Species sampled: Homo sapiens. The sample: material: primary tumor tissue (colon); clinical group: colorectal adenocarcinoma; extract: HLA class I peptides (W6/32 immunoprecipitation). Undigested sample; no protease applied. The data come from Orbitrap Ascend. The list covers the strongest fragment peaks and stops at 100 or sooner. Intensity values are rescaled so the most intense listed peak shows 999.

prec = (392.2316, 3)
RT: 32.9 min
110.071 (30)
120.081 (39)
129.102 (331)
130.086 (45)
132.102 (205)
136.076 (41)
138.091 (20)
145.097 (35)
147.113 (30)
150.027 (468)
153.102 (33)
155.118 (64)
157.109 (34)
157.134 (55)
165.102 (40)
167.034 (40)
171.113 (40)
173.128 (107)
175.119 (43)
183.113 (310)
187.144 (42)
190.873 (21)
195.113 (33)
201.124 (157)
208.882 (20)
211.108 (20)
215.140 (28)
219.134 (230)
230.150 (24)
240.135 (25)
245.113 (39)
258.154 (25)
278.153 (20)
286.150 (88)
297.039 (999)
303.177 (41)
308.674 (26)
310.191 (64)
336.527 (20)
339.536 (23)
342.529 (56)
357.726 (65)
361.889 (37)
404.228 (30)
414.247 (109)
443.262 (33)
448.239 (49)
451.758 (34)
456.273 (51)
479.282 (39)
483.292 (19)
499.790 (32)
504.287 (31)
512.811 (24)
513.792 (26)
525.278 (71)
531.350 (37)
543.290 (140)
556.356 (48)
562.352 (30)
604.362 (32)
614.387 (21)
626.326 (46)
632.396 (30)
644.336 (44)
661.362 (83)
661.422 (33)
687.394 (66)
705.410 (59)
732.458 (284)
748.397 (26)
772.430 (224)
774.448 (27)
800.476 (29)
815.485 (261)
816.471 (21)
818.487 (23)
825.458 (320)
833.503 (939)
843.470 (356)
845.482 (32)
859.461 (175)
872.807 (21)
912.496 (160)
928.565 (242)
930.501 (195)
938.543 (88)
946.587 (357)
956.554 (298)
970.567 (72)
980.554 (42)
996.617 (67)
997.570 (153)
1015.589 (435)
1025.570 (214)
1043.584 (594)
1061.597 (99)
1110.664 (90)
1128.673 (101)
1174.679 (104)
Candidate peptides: {"REKETKALSL": 0.99}
Mods: none; Monoisotopic mass: 1173.6717 Da; Matched intensity: 34%; Backbone bonds with an ion: 8 of 9; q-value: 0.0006; Observed mass: 1173.673 Da; Residues whose order the peaks leave open: R1-E2
Fragment matches:
y1	132.10
y2-H2O	201.12
y2	219.13
a2	258.15
b2	286.15
b3	414.25
b4-H2O	525.28
y5	531.35
b4	543.29
y6-H2O	614.39
b5-H2O	626.33
y6	632.40
b5	644.34
b6	772.43
b7-H2O	825.46
b7	843.47
b8-H2O	938.54
b8	956.55
a9	1015.59
b9-H2O	1025.57
b9	1043.58
parent	1174.68